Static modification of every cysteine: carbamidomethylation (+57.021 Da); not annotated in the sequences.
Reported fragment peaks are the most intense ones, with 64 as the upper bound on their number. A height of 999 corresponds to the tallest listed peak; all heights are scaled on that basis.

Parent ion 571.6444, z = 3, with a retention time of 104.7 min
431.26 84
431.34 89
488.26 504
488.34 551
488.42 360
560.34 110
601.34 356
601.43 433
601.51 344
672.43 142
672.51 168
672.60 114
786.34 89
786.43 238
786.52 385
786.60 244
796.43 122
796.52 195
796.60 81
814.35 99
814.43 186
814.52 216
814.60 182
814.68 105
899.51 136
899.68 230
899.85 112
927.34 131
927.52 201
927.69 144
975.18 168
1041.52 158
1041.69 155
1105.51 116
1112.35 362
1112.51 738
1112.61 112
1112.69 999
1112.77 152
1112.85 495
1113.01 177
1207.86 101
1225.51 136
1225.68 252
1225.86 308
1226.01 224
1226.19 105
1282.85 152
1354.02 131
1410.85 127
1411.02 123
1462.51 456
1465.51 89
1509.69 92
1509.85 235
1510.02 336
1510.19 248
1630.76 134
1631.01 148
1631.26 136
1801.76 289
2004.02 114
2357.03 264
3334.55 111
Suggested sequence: NEEIQSIINAIGAGVGK
Match confidence: 99%
Calculated mass: 1711.9105 Da; Precursor error: +0.5 ppm; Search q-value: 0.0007; From protein: DNA topoisomerase (ATP-hydrolyzing) (parE, A0AAE2JTB6); Location: 466-482
Fragment assignments: 431.34 (y5); 488.34 (y6); 601.43 (y7); 672.51 (y8); 786.52 (y9); 796.52 (b7-H2O); 814.52 (b7); 899.68 (y10); 927.52 (b8); 1041.52 (b9); 1112.69 (b10); 1207.86 (b11-H2O); 1225.86 (b11); 1282.85 (b12); 1354.02 (b13); 1410.85 (b14); 1510.02 (b15)

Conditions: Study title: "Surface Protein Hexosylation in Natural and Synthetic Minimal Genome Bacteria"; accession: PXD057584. Species in the dataset: Mycoplasmoides genitalium G37 and Mycoplasma mycoides subsp. capri str. GM12. The protease here was trypsin. The mass spectrometer used for acquisition was LTQ Orbitrap Velos Pro. MS2 resolution: low (0.5 m/z tolerance).